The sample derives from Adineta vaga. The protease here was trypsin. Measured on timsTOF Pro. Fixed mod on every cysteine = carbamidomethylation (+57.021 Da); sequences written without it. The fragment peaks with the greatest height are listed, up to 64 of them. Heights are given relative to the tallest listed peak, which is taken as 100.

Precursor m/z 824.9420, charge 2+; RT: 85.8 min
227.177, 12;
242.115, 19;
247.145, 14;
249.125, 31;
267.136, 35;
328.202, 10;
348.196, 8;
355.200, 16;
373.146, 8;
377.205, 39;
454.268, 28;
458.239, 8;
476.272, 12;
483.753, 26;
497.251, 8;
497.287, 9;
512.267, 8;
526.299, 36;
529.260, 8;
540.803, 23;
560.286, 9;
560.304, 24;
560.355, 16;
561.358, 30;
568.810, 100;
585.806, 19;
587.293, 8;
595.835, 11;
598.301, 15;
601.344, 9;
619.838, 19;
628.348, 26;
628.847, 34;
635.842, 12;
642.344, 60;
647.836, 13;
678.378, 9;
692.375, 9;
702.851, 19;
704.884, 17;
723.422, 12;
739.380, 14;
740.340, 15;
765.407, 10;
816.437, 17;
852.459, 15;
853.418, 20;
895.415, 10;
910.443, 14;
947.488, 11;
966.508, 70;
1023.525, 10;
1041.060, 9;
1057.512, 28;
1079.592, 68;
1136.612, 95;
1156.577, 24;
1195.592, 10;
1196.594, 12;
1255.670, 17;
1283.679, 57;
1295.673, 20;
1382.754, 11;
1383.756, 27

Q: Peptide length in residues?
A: Length: 14 residues.

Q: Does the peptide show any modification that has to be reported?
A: Modifications to report: none.

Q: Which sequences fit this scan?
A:
1. LLPHVYENIGFVFT, very strong

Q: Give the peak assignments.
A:
227.18,b2
247.15,internal FV
249.13,y2-H2O
267.14,y2
348.20,y3-H2O
483.75,b8^2
497.25,internal PHVY
560.30,b10-NH3^2
560.36,b5
568.81,b10^2
642.34,b11^2
702.85,y12-H2O^2
723.42,b6
740.34,internal PHVYEN
765.41,b13^2
816.44,precursor-NH3^2
852.46,b7
966.51,b8
1079.59,b9
1136.61,b10
1283.68,b11
1382.75,b12

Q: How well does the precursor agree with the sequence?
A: The calculated value is m/z 824.9403, and the resulting error is +2.0 ppm.

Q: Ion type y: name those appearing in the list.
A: y2.

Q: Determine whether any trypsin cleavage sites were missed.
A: No missed sites.